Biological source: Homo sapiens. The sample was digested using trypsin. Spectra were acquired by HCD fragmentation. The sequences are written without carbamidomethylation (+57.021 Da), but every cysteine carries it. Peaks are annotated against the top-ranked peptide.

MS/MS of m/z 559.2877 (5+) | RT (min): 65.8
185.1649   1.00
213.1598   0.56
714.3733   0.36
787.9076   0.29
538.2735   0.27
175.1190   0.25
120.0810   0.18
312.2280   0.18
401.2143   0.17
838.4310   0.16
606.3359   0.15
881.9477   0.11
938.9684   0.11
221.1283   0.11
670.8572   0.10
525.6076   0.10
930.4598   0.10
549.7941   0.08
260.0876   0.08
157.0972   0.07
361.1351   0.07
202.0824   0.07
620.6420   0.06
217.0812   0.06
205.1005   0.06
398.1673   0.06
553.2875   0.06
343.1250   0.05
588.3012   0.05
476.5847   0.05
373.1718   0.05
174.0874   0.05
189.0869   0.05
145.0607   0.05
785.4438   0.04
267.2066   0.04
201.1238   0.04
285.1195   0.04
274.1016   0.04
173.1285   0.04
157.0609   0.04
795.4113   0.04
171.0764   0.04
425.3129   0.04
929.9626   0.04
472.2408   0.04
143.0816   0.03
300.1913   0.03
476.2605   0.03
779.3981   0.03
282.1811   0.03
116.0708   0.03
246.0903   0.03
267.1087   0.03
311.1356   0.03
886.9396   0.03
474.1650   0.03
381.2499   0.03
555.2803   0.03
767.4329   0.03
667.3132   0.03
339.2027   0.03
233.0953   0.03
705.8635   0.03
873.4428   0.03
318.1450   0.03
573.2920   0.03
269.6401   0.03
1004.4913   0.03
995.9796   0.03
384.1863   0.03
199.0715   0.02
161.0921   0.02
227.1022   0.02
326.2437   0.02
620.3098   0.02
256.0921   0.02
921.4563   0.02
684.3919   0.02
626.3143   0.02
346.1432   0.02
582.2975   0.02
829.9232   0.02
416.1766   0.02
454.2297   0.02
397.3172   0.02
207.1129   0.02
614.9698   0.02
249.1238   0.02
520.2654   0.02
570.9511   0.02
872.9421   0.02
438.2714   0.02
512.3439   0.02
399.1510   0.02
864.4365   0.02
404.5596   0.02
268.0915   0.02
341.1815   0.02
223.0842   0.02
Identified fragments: [(185.1649, "a2"), (213.1598, "b2"), (714.3733, "y11^2+"), (787.9076, "y12^2+"), (538.2735, "y4"), (175.1190, "y1"), (120.0810, "imm. F"), (312.2280, "b3"), (401.2143, "y3"), (838.4310, "y13^2+"), (606.3359, "y9^2+"), (881.9477, "y14^2+"), (938.9684, "y15^2+"), (221.1283, "TF-28 internal"), (670.8572, "y10^2+"), (525.6076, "y12^3+"), (930.4598, "y15-17^2+"), (549.7941, "y8^2+"), (260.0876, "SGD internal"), (361.1351, "SGDT internal"), (202.0824, "NS internal"), (217.0812, "DT internal"), (205.1005, "TM-28 internal"), (588.3012, "y14^3+"), (476.5847, "y11^3+"), (373.1718, "LSGD internal"), (174.0874, "NS-28 internal"), (189.0869, "ST internal"), (145.0607, "SG internal"), (785.4438, "b8"), (201.1238, "LS internal"), (274.1016, "GDT internal"), (173.1285, "LS-28 internal"), (795.4113, "y6"), (171.0764, "ST-18 internal"), (425.3129, "b4"), (929.9626, "y15-18^2+"), (300.1913, "VLS internal"), (476.2605, "y7^2+"), (779.3981, "y12-17^2+"), (282.1811, "VLS-18 internal"), (246.0903, "MN internal"), (267.1087, "EH internal"), (767.4329, "b8-18"), (667.3132, "y5"), (233.0953, "TM internal"), (705.8635, "y11-17^2+"), (873.4428, "b23^3+"), (269.6401, "y4^2+"), (1004.4913, "y16^2+"), (995.9796, "y16-17^2+"), (384.1863, "y3-17"), (199.0715, "DT-18 internal"), (161.0921, "ST-28 internal"), (227.1022, "PE internal"), (326.2437, "IVL internal"), (256.0921, "GDT-18 internal"), (684.3919, "b7"), (626.3143, "y15^3+"), (829.9232, "y13-17^2+"), (397.3172, "a4"), (249.1238, "TF internal"), (520.2654, "y4-18"), (872.9421, "y14-18^2+"), (512.3439, "b5"), (404.5596, "y9^3+")]
Putative peptide: VIVLSGDTMNSTFSEIFRKEHPER, probability 99%
Mass error: +2.1 ppm; Explained intensity: 85%; Protein match: Transketolase-like protein 2 (TKTL2, Q9H0I9); Protein's organism: Homo sapiens; Precursor neutral mass: 2791.402 Da; Order not shown by the fragments: V1-I2, G6-D7, P22-E23